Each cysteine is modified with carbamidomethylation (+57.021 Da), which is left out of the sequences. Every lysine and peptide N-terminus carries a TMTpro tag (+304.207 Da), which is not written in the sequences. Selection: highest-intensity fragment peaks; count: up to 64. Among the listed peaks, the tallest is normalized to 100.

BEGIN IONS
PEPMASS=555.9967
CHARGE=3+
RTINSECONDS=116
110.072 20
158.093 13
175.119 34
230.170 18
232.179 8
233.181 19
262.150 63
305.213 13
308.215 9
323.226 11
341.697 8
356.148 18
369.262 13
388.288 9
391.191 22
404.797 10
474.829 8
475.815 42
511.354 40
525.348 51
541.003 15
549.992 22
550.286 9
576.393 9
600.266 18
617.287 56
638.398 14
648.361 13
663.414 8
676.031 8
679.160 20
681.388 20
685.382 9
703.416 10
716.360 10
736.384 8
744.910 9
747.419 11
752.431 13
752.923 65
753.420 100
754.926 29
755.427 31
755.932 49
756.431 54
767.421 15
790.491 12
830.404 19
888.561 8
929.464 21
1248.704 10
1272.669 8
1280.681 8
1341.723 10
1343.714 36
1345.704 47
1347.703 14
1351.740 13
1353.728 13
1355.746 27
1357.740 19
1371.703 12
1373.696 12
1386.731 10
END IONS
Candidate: KVNVPEESR, very strong
Mods: only the fixed ones
Chemical formula: C60[13C]14H126N16[15N]4O22
Bond coverage: 7 of 8
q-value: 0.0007
Protein match: Gamma-adducin (ADD3, Q9UEY8)
Taxon: Homo sapiens
Measured neutral mass: 1664.968 Da
Stretches of unproven order: P5-E6
Labelled peaks:
| m/z | ion |
|---|---|
| 158.093 | y1-NH3 |
| 175.119 | y1 |
| 262.150 | y2 |
| 305.213 | whole tag |
| 369.262 | b1²⁺ |
| 391.191 | y3 |
| 475.815 | b3²⁺ |
| 525.348 | b4²⁺ |
| 549.992 | prec-H2O³⁺ |
| 600.266 | y5-NH3 |
| 617.287 | y5 |
| 638.398 | b6²⁺ |
| 716.360 | y6 |
| 830.404 | y7 |
| 929.464 | y8 |

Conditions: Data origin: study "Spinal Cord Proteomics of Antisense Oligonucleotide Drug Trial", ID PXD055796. The sample analysed here came from Homo sapiens. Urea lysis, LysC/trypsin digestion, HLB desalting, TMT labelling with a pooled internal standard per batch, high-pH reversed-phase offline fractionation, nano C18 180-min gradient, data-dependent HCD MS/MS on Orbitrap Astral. Conditions of this sample: run type: fraction series; material: spinal cord tissue; extract: high-pH reversed-phase peptide fraction; fraction: 86. Digestion of the proteins employed trypsin. The measurements used Orbitrap Astral as the mass spectrometer and HCD for fragmentation.